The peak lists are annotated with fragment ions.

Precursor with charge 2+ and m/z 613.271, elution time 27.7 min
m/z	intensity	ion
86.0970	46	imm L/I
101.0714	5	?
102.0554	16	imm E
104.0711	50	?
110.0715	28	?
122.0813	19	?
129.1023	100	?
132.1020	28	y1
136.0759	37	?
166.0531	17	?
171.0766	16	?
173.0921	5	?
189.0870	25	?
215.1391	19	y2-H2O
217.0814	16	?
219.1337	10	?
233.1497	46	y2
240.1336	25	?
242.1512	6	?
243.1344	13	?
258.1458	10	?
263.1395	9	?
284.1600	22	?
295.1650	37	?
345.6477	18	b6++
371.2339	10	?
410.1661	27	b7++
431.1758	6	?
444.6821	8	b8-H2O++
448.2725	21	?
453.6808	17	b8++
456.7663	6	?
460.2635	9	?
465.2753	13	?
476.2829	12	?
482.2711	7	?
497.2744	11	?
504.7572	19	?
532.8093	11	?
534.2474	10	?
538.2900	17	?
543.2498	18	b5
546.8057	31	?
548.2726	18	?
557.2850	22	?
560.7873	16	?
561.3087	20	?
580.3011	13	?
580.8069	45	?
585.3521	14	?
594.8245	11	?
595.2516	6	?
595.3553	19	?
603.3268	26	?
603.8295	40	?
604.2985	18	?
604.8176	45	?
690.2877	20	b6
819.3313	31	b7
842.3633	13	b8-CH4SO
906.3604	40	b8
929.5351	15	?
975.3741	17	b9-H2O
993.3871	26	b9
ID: REAGEM(+15.99)ESSTL
Conf.: high, 99%
Modified residues: oxidation on M6 | Elemental formula: C47H80N14O22S | Explained intensity: 29% | Bonds covered: 6 of 10 | Protein match: Rho GTPase-activating protein 31 (ARHGAP31, Q2M1Z3) | Order taken from the database: R1-E5

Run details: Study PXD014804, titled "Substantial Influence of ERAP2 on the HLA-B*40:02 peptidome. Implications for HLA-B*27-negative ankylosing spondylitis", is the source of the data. Species of origin: Homo sapiens. Recorded for this sample: strain: HMy2.C1R transfected with HLA-B*40:02; material: B lymphoblastoid cells; extract: HLA class I-bound peptides (W6/32 immunoaffinity, acid elution). Protease treatment was omitted before the peptides were measured. Recorded with HCD fragmentation (instrument: Q Exactive).